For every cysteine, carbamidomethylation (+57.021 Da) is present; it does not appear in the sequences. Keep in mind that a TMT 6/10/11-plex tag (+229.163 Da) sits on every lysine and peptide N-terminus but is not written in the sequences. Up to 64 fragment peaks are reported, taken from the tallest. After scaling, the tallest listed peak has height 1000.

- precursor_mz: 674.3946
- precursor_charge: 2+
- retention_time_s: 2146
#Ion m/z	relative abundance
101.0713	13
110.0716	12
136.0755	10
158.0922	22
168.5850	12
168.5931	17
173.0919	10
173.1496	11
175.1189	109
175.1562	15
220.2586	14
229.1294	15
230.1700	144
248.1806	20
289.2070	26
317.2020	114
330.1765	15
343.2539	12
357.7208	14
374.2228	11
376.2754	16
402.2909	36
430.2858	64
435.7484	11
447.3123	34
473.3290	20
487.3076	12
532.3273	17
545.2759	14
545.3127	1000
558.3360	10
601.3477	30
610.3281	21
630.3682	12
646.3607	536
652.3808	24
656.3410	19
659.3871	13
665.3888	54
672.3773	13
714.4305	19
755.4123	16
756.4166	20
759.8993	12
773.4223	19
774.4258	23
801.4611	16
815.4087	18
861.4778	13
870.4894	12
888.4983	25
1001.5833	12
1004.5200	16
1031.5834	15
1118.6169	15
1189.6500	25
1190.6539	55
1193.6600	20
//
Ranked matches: {"SGLNLSSLTAR": "99%"}
PTMs: only the fixed ones; Formula: C54[13C]4H103N16[15N]O19; Precursor mass error: +1.9 ppm; Explained intensity: 23%; Backbone bonds with an ion: 9 of 10; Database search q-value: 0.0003; Neutral mass: 1346.775 Da
Annotated peaks:
230.1700  cleaved tag
317.2020  b1
175.1189  y1
665.3888  p-18(2+)
601.3477  b4
289.2070  a1
888.4983  b7
158.0922  y1-17
714.4305  b5
801.4611  b6
229.1294  y2-17
1031.5834  y10
330.1765  y3-17
861.4778  y8
870.4894  b7-18
487.3076  b3
1001.5833  b8
374.2228  b2

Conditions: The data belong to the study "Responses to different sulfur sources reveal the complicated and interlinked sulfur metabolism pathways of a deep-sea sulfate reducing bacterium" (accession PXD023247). organism=Oceanidesulfovibrio marinus. Recorded for this sample: run type: fraction series; strain: CS1; material: cells. Protease for the digest: trypsin. Fragmentation: HCD; instrument: Q Exactive Plus.